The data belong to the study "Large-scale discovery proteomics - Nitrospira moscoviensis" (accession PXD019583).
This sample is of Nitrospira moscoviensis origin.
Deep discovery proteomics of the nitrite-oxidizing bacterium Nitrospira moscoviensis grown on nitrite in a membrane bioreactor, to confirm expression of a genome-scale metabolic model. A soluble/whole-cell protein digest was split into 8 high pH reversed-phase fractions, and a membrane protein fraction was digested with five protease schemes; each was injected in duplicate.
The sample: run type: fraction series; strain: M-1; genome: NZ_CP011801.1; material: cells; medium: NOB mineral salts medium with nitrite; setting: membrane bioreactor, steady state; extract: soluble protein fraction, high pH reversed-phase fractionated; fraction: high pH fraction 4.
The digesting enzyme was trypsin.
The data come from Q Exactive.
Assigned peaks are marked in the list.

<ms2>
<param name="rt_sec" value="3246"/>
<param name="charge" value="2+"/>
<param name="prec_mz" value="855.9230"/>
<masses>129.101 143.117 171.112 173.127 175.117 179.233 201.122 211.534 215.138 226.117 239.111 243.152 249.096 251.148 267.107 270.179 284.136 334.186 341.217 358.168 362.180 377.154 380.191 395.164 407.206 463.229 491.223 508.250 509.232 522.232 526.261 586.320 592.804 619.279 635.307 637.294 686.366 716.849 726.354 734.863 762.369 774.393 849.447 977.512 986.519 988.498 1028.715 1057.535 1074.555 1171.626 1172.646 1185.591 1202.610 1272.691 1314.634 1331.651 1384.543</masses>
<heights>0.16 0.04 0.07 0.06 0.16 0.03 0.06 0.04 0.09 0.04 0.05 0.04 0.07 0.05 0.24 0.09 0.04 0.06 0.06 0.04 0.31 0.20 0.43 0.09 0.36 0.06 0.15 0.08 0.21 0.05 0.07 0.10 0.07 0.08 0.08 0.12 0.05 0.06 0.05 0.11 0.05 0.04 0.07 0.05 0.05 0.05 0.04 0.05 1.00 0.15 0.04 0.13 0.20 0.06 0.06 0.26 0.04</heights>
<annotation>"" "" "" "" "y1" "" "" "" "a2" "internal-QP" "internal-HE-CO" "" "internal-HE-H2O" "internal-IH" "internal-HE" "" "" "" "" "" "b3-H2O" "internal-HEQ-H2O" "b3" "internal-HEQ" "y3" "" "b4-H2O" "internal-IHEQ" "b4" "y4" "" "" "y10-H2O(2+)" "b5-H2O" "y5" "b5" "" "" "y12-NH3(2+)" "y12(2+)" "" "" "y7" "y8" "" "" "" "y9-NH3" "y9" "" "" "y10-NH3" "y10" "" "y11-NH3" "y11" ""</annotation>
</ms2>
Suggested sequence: EIHEQPQTILDTMR
P(correct): 0.99
Mods: none | Elemental formula: C72H119N21O25S | Monoisotopic mass: 1709.8407 Da | Share of listed intensity explained: 75% | Bonds covered: 10 of 13 | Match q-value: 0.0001 | Protein: Glutamine--fructose-6-phosphate aminotransferase [isomerizing] (glmS, A0A0K2GGT3) | Observed mass: 1709.831 Da | Stretches of unproven order: E1-I2, T8-I9, T12-M13